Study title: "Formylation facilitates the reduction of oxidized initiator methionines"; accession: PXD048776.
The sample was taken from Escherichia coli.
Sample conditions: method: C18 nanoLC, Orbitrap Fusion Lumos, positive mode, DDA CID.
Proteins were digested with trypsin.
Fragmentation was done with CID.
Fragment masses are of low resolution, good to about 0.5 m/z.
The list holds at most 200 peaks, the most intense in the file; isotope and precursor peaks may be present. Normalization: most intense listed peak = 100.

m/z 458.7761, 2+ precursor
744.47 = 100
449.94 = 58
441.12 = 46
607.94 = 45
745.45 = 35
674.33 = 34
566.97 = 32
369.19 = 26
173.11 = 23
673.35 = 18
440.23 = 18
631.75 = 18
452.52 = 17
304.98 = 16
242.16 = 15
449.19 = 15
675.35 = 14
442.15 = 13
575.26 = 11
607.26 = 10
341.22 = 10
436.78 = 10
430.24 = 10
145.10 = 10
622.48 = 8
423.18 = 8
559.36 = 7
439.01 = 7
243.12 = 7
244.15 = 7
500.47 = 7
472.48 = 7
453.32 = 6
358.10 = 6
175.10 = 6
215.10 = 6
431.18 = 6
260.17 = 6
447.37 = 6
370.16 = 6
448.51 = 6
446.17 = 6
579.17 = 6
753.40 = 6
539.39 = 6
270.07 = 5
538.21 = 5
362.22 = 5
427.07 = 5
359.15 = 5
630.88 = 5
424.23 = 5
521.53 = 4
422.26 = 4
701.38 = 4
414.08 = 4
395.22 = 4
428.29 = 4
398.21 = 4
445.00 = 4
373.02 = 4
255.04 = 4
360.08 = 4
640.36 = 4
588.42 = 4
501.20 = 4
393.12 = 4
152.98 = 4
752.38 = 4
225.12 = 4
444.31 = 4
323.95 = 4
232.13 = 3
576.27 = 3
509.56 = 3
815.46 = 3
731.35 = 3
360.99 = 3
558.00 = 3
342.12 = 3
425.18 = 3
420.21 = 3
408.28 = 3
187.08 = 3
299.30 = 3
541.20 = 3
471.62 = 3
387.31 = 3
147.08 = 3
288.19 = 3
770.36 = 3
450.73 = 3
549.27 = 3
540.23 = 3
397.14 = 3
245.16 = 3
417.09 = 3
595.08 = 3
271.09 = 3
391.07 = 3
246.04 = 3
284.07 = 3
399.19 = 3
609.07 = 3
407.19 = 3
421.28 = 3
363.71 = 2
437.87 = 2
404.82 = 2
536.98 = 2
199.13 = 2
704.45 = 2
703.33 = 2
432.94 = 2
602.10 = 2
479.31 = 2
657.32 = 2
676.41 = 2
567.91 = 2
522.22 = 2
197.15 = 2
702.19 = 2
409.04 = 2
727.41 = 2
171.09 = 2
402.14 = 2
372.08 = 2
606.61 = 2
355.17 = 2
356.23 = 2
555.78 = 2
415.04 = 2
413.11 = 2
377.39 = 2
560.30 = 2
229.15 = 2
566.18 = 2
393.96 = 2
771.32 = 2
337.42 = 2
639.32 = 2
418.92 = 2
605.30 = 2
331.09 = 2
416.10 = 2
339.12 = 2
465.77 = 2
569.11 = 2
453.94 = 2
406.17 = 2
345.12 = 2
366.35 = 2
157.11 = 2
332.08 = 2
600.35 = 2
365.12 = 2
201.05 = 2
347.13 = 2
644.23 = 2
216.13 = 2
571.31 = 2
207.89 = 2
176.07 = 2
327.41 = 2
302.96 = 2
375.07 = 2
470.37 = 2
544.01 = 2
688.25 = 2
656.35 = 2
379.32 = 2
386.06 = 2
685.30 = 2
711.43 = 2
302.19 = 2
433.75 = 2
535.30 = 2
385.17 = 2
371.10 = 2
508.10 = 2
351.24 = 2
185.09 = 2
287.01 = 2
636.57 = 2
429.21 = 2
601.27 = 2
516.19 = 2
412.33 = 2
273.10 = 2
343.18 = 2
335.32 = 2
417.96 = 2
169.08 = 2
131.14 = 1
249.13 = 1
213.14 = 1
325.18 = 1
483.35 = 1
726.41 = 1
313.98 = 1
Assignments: a2 = 145.10, y1 = 147.08, b2 = 173.11, y2-H2O = 242.16, y2 = 260.17, y3-H2O or b4-NH3 = 341.22, precursor-H2O++ = 449.94, b7 = 657.32, y6 = 673.35, y7 = 744.47, y7 iso1 = 745.45
Shortlist:
#1 TAANSLVLK (confidence 0.99)
Error: -1.4 ppm; Bond coverage: 4 of 8; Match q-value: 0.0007; Protein match: Periplasmic chaperone PpiD (ppiD, P0ADY1); Precursor neutral mass: 915.538 Da